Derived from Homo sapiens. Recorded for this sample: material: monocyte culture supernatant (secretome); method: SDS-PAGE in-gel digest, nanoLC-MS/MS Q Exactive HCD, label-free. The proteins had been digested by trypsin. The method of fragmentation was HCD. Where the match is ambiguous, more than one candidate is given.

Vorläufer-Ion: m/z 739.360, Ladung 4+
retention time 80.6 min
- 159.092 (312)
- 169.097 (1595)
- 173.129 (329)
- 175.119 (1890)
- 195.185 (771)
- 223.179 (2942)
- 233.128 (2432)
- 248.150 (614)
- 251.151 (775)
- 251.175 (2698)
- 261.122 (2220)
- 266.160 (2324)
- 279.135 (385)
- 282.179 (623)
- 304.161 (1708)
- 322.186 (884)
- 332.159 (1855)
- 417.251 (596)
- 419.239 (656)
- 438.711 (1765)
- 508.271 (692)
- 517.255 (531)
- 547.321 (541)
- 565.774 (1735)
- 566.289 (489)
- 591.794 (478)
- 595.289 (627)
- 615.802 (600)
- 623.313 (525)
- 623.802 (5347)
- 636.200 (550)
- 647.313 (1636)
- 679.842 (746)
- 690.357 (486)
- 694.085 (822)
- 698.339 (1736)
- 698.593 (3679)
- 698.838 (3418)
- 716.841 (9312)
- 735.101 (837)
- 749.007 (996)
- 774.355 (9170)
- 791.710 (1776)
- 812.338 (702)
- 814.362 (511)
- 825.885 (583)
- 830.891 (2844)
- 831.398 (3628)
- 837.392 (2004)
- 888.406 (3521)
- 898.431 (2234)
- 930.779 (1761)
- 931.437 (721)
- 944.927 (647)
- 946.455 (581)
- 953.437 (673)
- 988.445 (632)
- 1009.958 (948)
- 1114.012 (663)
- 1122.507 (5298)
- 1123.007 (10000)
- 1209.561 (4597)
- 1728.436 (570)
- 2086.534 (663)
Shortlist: {"YPALHKPENQDIDWGALEGETREER at M+1": 0.90}
Modified residues: none; Elemental formula: C128H193N37O44; Intensity explained: 71%; Bond coverage: 14 of 24; Protein: Plastin-2 (LCP1, P13796); Residues: 374-398; Organism: Homo sapiens; Measured neutral mass: 2953.411 Da (M+1 peak); Order not fixed by the main ion series: L4-K6, P7-Q10, A16-E18, G19-E20, T21-E23
Fragment assignments:
- 159.092 (312) "immonium W"
- 169.097 (1595) "int(PA)"
- 173.129 (329) "?"
- 175.119 (1890) "y1"
- 195.185 (771) "?"
- 223.179 (2942) "?"
- 233.128 (2432) "a2"
- 248.150 (614) "?"
- 251.151 (775) "int(LH)"
- 251.175 (2698) "?"
- 261.122 (2220) "b2"
- 266.160 (2324) "int(HK)"
- 279.135 (385) "?"
- 282.179 (623) "int(PAL)"
- 304.161 (1708) "y2"
- 322.186 (884) "int(ALH)"
- 332.159 (1855) "b3"
- 417.251 (596) "?"
- 419.239 (656) "int(PALH)"
- 438.711 (1765) "y7²⁺"
- 508.271 (692) "?"
- 517.255 (531) "b9-NH3²⁺"
- 547.321 (541) "?"
- 565.774 (1735) "?"
- 566.289 (489) "?"
- 591.794 (478) "?"
- 595.289 (627) "y10²⁺"
- 615.802 (600) "?"
- 623.313 (525) "?"
- 623.802 (5347) "y11²⁺"
- 636.200 (550) "?"
- 647.313 (1636) "b11²⁺"
- 679.842 (746) "?"
- 690.357 (486) "y5"
- 694.085 (822) "?"
- 698.339 (1736) "y24⁴⁺"
- 698.593 (3679) "y24⁴⁺ M+1"
- 698.838 (3418) "y24⁴⁺ M+2"
- 716.841 (9312) "y12²⁺"
- 735.101 (837) "?"
- 749.007 (996) "?"
- 774.355 (9170) "y13²⁺"
- 791.710 (1776) "?"
- 812.338 (702) "?"
- 814.362 (511) "?"
- 825.885 (583) "?"
- 830.891 (2844) "y14²⁺"
- 831.398 (3628) "y14²⁺ M+1"
- 837.392 (2004) "?"
- 888.406 (3521) "y15²⁺"
- 898.431 (2234) "y23³⁺"
- 930.779 (1761) "y24³⁺"
- 931.437 (721) "?"
- 944.927 (647) "?"
- 946.455 (581) "?"
- 953.437 (673) "?"
- 988.445 (632) "?"
- 1009.958 (948) "?"
- 1114.012 (663) "?"
- 1122.507 (5298) "y19²⁺"
- 1123.007 (10000) "y19²⁺ M+1"
- 1209.561 (4597) "?"
- 1728.436 (570) "?"
- 2086.534 (663) "?"